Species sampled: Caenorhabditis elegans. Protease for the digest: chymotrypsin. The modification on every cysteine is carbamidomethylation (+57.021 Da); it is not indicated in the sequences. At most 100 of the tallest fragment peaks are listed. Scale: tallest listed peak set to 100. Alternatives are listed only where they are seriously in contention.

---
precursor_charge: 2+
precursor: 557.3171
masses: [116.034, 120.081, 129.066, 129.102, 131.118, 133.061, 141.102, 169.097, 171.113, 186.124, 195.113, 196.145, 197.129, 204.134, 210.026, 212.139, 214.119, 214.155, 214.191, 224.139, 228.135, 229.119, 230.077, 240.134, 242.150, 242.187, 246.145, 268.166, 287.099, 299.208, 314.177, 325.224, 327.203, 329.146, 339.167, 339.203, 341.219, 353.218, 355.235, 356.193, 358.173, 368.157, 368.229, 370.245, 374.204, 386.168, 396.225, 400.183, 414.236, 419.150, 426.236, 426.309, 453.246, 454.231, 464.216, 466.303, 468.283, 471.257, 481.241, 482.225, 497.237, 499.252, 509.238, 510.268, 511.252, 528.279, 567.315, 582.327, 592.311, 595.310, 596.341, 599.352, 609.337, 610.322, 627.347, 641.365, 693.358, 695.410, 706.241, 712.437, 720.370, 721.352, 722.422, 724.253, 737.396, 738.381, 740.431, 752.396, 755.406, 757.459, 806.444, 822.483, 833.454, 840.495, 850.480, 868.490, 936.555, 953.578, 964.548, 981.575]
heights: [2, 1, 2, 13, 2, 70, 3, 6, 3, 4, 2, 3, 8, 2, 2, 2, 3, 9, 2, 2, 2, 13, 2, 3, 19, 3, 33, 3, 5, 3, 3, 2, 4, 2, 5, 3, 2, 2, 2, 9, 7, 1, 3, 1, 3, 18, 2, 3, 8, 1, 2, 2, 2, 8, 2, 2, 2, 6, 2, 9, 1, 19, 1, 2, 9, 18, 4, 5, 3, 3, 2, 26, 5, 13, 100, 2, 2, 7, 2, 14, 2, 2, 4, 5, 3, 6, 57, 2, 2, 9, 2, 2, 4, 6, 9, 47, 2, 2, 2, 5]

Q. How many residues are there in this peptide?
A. A total of 10 residues.

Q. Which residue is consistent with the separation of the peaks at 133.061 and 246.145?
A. The observed gap, 113.084, agrees with the residue mass of leucine or isoleucine (L/I), 113.084.

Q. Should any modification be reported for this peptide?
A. Nope.

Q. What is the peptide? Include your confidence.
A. KLGDNVIQIN
Confidence: 99%
Also possible: nothing close

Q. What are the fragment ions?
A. 116.034 -> y1-NH3, 133.061 -> y1, 171.113 -> int LG, 186.124 -> int NV-CO, 214.119 -> int NV, 214.155 -> int IQ-CO, 214.191 -> a2, 228.135 -> y2-H2O, 229.119 -> y2-NH3, 230.077 -> int DN, 242.150 -> int IQ, 242.187 -> b2, 246.145 -> y2, 287.099 -> int GDN, 299.208 -> b3, 314.177 -> b6^2+, 327.203 -> int NVI, 329.146 -> int DNV, 341.219 -> int VIQ, 355.235 -> int IQI, 356.193 -> y3-H2O, 374.204 -> y3, 386.168 -> int GDNV, 396.225 -> b4-H2O, 400.183 -> int LGDN, 414.236 -> b4, 426.236 -> b8-NH3^2+, 510.268 -> b5-H2O, 511.252 -> b5-NH3, 528.279 -> b5, 599.352 -> a6, 609.337 -> b6-H2O, 610.322 -> b6-NH3, 627.347 -> b6, 712.437 -> a7, 722.422 -> b7-H2O, 740.431 -> b7, 840.495 -> a8, 850.480 -> b8-H2O, 868.490 -> b8, 953.578 -> a9, 964.548 -> b9-NH3, 981.575 -> b9